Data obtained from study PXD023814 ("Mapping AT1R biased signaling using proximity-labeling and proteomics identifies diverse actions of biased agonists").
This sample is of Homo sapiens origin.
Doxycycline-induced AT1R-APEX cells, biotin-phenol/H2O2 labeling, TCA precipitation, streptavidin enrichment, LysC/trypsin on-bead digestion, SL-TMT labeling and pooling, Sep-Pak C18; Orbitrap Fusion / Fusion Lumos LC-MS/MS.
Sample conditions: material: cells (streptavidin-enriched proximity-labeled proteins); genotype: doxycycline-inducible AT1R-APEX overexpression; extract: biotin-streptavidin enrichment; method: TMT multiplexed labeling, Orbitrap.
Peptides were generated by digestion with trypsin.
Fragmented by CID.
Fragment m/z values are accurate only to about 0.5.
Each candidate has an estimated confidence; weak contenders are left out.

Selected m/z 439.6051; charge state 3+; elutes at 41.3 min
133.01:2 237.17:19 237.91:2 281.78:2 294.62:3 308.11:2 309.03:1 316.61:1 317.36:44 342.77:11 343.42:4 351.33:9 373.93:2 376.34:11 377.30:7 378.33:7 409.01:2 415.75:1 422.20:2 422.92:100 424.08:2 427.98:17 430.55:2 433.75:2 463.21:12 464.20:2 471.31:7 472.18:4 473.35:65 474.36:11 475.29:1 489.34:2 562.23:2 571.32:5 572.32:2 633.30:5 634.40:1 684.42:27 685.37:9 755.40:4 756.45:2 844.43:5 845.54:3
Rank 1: [TMT6plex]-LDIIC[Carbamidomethyl]PK[TMT6plex], probability 99%
Modifications: a TMT 6/10/11-plex tag on the N-terminus, carbamidomethylation on C5 and a TMT 6/10/11-plex tag on K7
Chemical formula: C54[13C]8H107N11[15N]2O15S
Share of listed intensity explained: 77%
Protein match: Ephrin-B2 (EFNB2, P52799)
Protein positions: 58-64
Organism: Homo sapiens
Precursor neutral mass: 1315.793 Da
Peaks accounted for:
  376.34 y1 +K[TMT6plex]
  473.35 y2 +P
  237.17 y2++
  633.30 y3 +C[Carbamidomethyl]
  317.36 y3++
  571.32 b3 +[TMT6plex]-LDI
  684.42 b4 +I
  342.77 b4++
  844.43 b5 +C[Carbamidomethyl]
  422.92 b5++
  471.31 b6++ +P
  433.75 precursor-H2O+++
  474.36 y2 isotope
  572.32 b3 isotope
  634.40 y3 isotope
  685.37 b4 isotope
  845.54 b5 isotope